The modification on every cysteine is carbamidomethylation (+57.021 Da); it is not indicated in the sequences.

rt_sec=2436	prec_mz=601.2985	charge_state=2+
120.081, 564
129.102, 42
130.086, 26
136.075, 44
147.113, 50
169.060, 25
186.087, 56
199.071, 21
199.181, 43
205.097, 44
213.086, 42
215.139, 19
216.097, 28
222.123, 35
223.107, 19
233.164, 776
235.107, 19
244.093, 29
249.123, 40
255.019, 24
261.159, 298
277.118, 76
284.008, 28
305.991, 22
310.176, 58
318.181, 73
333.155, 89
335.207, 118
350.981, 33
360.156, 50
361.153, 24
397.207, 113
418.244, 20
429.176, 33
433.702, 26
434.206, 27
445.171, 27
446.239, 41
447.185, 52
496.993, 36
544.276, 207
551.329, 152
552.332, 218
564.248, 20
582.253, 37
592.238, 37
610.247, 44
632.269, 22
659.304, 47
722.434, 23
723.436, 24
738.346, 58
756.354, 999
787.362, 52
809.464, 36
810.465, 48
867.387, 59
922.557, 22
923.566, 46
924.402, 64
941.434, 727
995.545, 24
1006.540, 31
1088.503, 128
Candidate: LFGQPDFSYK (very strong, 99%)
Modifications: none; Theoretical neutral mass: 1200.5815 Da; Precursor mass error: +0.8 ppm; Intensity explained: 77%; Backbone bonds with an ion: 9 of 9; Protein: Secreted frizzled-related protein 2 (SFRP2, Q96HF1); Position in protein: 27-36; Taxon: Homo sapiens; Measured neutral mass: 1200.582 Da
Assignments:
- 147.11: y1
- 310.18: y2
- 397.21: y3
- 544.28: y4
- 659.30: y5
- 756.35: y6
- 941.43: y8
- 1088.50: y9
- 261.16: b2
- 318.18: b3
- 446.24: b4
- 129.10: y1-H2O
- 130.09: y1-NH3
- 738.35: y6-H2O
- 867.39: y7-NH3
- 433.70: y7-H2O^2
- 924.40: y8-NH3
- 233.16: a2
- 418.24: a4
- 186.09: int GQ
- 205.10: int FG
- 213.09: int PD
- 235.11: int FS
- 333.16: int FGQ
- 360.16: int PDF
- 447.19: int PDFS
- 610.25: int PDFSY
- 120.08: immonium F
- 136.08: immonium Y
- 434.21: y7-H2O^2 13C

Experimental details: The sample was sourced from Homo sapiens. Ions fragmented via HCD.